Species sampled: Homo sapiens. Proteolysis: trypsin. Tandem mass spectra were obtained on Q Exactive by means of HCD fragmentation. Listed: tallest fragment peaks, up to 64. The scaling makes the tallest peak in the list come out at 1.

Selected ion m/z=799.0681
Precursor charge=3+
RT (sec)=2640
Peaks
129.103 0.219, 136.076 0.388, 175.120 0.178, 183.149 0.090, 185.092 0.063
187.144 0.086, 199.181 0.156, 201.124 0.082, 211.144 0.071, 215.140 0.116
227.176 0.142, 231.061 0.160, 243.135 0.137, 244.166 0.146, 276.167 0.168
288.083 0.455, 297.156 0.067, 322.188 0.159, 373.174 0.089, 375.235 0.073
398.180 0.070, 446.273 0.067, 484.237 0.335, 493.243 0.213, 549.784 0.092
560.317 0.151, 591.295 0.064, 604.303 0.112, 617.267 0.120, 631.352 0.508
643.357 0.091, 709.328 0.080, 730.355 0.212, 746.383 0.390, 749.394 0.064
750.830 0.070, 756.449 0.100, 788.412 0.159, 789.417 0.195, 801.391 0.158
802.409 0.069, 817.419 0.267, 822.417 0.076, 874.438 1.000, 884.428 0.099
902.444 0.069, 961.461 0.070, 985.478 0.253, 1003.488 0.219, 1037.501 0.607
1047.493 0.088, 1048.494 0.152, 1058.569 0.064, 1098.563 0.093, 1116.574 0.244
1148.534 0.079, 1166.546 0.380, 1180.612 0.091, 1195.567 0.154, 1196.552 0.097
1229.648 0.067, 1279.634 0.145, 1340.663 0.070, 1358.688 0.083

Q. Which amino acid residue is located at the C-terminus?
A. Arginine [R].

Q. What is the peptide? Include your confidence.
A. KNQMDIATTLLEYGADANAVTR
Probability: 99%

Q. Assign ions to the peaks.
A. 175.12 [y1 +R], 276.17 [y2 +T], 375.24 [y3 +V], 446.27 [y4 +A], 560.32 [y5 +N], 631.35 [y6 +A], 746.38 [y7 +D], 817.42 [y8 +A], 874.44 [y9 +G], 1037.50 [y10 +Y], 1166.55 [y11 +E], 1279.63 [y12 +L], 617.27 [b5], 730.36 [b6 +I], 801.39 [b7 +A], 902.44 [b8 +T], 1003.49 [b9 +T], 1116.57 [b10 +L], 1229.65 [b11 +L], 1358.69 [b12 +E], 1148.53 [y11-18], 484.24 [b4-18], 884.43 [b8-18], 985.48 [b9-18], 493.24 [b9-18(2+)], 1098.56 [b10-18], 549.78 [b10-18(2+)], 187.14 [TL-28 internal], 199.18 [LL-28 internal], 201.12 [VT internal], 215.14 [TL internal], 227.18 [LL internal], 243.14 [LE internal], 136.08 [imm. Y]

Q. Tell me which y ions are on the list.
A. y1, y2, y3, y4, y5, y6, y7, y8, y9, y10, y11 and y12.

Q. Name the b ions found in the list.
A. b5, b6, b7, b8, b9, b10, b11 and b12.